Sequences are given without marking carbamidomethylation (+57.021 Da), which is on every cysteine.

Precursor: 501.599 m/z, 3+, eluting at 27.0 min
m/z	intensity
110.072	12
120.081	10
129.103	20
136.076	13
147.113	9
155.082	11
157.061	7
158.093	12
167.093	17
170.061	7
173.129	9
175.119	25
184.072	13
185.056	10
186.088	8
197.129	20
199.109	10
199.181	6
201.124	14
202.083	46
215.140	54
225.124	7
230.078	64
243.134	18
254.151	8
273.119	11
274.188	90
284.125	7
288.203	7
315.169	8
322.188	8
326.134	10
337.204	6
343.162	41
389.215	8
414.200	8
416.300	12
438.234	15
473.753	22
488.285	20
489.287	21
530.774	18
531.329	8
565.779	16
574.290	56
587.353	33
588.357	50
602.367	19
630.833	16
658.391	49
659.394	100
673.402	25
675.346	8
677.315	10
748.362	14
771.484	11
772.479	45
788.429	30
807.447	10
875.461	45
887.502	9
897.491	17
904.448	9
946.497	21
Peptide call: ELISNASDAADKLR, 0.99
PTMs: none | Formula: C62H107N19O24 | Backbone bonds with an ion: 12 of 13
Peak assignments: 158.093: y1-NH3; 175.119: y1; 215.140: a2; 225.124: b2-H2O; 243.134: b2; 273.119: SNA internal; 288.203: y2; 315.169: ISN internal; 337.204: y6 2+; 416.300: y3; 438.234: y8 2+; 473.753: y9 2+; 530.774: y10 2+; 531.329: y4; 565.779: y11-NH3 2+; 574.290: y11 2+; 602.367: y5; 630.833: y12 2+; 673.402: y6; 788.429: y7; 875.461: y8; 946.497: y9
Apparently also in the isolation window: NDLAVVDVR, charge 2, m/z 500.78; its peaks: 230.078: b2; 274.188: y2; 343.162: b3; 389.215: y3; 414.200: b4; 488.285: y4; 587.353: y5; 658.391: y6

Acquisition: The protein sample was treated with trypsin for digestion. Instrument and fragmentation method: Orbitrap Fusion Lumos, HCD.